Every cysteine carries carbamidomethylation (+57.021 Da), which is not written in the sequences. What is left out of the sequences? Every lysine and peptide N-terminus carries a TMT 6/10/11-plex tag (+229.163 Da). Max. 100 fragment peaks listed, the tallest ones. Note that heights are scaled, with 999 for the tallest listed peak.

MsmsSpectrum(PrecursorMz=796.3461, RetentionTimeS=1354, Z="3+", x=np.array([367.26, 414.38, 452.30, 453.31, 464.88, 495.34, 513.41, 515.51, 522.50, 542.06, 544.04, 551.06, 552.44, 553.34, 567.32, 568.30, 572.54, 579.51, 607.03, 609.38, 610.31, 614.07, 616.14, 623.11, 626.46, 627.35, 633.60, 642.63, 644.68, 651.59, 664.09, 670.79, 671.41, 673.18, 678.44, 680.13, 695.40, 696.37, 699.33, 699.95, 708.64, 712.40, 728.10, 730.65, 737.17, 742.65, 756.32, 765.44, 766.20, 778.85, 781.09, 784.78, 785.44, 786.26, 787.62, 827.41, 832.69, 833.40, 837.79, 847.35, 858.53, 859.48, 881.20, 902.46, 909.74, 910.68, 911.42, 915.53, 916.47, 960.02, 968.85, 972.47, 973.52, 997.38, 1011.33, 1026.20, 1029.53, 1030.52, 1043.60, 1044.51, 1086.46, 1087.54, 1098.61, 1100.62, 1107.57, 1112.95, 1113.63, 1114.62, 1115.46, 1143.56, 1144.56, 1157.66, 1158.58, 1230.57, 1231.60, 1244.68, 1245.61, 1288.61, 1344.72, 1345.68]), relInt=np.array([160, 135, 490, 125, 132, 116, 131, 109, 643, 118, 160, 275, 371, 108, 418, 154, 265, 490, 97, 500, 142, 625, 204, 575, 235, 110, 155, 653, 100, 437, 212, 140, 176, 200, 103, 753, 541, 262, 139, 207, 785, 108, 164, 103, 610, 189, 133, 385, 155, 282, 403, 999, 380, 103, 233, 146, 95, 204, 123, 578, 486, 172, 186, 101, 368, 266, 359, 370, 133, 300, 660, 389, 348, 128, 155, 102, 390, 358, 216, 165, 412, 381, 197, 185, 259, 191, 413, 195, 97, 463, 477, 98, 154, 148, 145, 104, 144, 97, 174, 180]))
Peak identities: b1 367.26; b5²⁺ 414.38; y4 452.30; y4 M+1 453.31; b6²⁺ 464.88; b2 495.34; b7²⁺ 522.50; y11²⁺ 544.04; b8²⁺ 551.06; b3 552.44; b3 M+1 553.34; y5 567.32; y5 M+1 568.30; y12²⁺ 572.54; b9²⁺ 579.51; b4 609.38; b4 M+1 610.31; y13²⁺ 616.14; b10²⁺ 623.11; y14²⁺ 644.68; b11²⁺ 651.59; y15²⁺ 673.18; b12²⁺ 680.13; y6 695.40; y6 M+1 696.37; b13²⁺ 708.64; y16²⁺ 730.65; b14²⁺ 737.17; b15²⁺ 765.44; y17²⁺ 781.09; b5 827.41; b16²⁺ 847.35; y7 858.53; y7 M+1 859.48; y8 915.53; y8 M+1 916.47; b18²⁺ 968.85; y9 972.47; y10 1029.53; b7 1043.60; b7 M+1 1044.51; y11 1086.46; b8 1100.62; y12 1143.56; b9 1157.66; y13 1230.57; b10 1244.68; y15 1344.72; y15 M+1 1345.68
Peptide call: HQGGW(diox)TDGGSGGGGGYQDGGYR (prob. 85%); alternatively something unlisted (prob. 15%)
Theoretical neutral mass: 2386.0162 Da; Precursor mass error: +0.1 ppm; Share of listed intensity explained: 57%; Protein match: Protein FAM98A (FAM98A, Q8NCA5); Protein positions: 379-400; Species: Homo sapiens

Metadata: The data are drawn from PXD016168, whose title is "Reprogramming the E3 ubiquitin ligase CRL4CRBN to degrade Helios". Organism of origin: Homo sapiens. The study develops small-molecule molecular glues that reprogram the CRL4-CRBN E3 ligase to degrade the Treg transcription factor Helios. Global proteomics in Jurkat cells treated with DMSO (triplicate) or 1 µM of compound ALV1 or ALV2 for 4 hours assesses degradation selectivity, with all conditions multiplexed in one TMT 11-plex pool analysed as 24 fractions. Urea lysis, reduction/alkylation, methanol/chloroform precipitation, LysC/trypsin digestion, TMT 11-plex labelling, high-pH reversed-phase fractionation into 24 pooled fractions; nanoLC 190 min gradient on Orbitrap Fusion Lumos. Conditions of this sample: run type: fraction series; strain: Jurkat; material: cells; health: T-cell acute lymphoblastic leukemia cell line; time: 4 hours; tmt channels: vehicle (DMSO) x3, ALV1 1 µM, ALV2 1 µM; fraction: 12. Peptides were generated by digestion with trypsin. Spectra were acquired by CID fragmentation; the instrument was Orbitrap Fusion Lumos. Fragment masses are of low resolution, good to about 0.5 m/z.